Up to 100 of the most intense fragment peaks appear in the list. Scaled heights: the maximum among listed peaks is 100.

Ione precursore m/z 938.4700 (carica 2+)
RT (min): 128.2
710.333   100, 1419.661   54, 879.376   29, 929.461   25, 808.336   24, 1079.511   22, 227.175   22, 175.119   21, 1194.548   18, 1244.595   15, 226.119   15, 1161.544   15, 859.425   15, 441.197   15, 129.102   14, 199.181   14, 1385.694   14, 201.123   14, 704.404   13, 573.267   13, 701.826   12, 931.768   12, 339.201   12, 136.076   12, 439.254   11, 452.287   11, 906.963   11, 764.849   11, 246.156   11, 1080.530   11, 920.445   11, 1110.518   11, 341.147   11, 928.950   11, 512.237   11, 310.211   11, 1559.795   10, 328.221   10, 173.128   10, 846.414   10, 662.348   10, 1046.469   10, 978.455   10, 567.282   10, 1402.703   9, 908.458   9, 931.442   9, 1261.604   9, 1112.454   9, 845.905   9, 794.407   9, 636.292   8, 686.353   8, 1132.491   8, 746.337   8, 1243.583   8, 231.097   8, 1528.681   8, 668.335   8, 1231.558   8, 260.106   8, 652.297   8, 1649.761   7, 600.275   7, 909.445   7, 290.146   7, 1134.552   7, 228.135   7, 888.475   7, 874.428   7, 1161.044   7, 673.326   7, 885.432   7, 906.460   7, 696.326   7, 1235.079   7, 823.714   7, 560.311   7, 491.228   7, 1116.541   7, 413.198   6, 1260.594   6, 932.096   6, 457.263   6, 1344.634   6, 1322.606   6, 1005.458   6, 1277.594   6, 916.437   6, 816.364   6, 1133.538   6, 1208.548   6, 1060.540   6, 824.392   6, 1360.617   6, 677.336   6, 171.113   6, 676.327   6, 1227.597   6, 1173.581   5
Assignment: LLTEPQDGNNSFNSLAR
Match probability: 0.90
Modified residues: none
Chemical formula: C79H126N24O29
Theoretical neutral mass: 1874.9123 Da
Bond coverage: 11 of 16
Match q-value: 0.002
Residues whose order the peaks leave open: G8-N9, S11-F12, N13-L15
What each peak is: {"y13++": 710.33, "y13": 1419.66, "precursor-H2O++": 929.46, "y10": 1079.51, "b2": 227.18, "y1": 175.12, "y11": 1194.55, "a2": 199.18, "y13-NH3++": 701.83, "b4-H2O": 439.25, "y2": 246.16, "PQD internal": 341.15, "b3-H2O": 310.21, "b3": 328.22, "y8": 908.46, "y7": 794.41, "y15": 1649.76, "y5": 560.31, "b4": 457.26, "y12": 1322.61}

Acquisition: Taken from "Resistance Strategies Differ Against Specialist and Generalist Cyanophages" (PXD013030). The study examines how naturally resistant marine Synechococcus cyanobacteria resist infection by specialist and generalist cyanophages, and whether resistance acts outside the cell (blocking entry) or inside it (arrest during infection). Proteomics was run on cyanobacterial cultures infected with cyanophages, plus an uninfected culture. Sample conditions: organism: Synechococcus; treatment: cyanophage infection. Digest: trypsin. Note that the data were acquired on Q Exactive with HCD fragmentation.